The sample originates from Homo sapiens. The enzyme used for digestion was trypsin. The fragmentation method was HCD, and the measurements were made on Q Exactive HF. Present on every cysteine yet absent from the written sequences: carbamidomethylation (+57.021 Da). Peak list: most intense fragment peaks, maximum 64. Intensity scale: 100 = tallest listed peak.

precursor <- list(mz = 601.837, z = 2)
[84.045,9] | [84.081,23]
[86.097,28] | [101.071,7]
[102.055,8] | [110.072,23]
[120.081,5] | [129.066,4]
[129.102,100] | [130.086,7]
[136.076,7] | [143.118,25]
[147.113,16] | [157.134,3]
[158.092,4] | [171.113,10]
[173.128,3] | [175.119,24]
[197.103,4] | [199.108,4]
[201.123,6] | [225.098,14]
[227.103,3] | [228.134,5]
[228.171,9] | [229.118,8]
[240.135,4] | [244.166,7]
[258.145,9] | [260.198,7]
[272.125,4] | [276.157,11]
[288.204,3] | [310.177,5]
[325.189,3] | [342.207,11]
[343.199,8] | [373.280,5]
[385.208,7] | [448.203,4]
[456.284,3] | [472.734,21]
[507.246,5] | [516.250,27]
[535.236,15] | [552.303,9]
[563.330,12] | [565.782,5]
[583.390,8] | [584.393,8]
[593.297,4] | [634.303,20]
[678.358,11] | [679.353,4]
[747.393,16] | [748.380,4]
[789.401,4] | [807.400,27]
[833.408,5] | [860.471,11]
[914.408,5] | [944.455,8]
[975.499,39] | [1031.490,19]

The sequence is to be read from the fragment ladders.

A precursor at m/z 601.837 with charge 2+ means a neutral mass of 1201.659 Da.

y ions in order from the C-terminus, measured from water plus a proton (19.018):
y1 147.113: +128.095 = K
y2 276.157: +129.044 = E
y4 448.203: +172.046 = a gap consistent with D + G
y5 535.236: +87.033 = S
y6 634.303: +99.067 = V
y7 747.393: +113.090 = L/I
y8 860.471: +113.078 = L/I
y9 975.499: +115.028 = D
What is left from the last y ion to MH+: 227.17 = a gap consistent with K + V

The b ladder begins at 1.007 (a proton) and is read from the N-terminus:
b2 228.171: +227.164 = a gap consistent with K + V
b3 343.199: +115.028 = D
b4 456.284: +113.085 = L/I

These singly charged ions give only part of the sequence: [227.164 Da]DLLVS[172.046 Da]EK. Each L may be isoleucine.

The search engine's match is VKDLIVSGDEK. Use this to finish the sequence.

227.164: VK, 227.163 by calculation
172.046: GD, 172.048 by calculation
Total: 1201.655 Da calculated, 1201.659 Da from the precursor.

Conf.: 0.99
Explained peaks:
129.102: y(1)-18
975.499: y(9)
86.097: imm L/I
84.081: imm K-17
634.303: y(6)
147.113: y(1)
747.393: y(7)
535.236: y(5)
276.157: y(2)
860.471: y(8)
552.303: y(10)^2
228.171: b(2)
84.045: imm E-18
258.145: y(2)-18
343.199: b(3)
102.055: imm E
130.086: y(1)-17
448.203: y(4)
325.189: b(3)-18
456.284: b(4)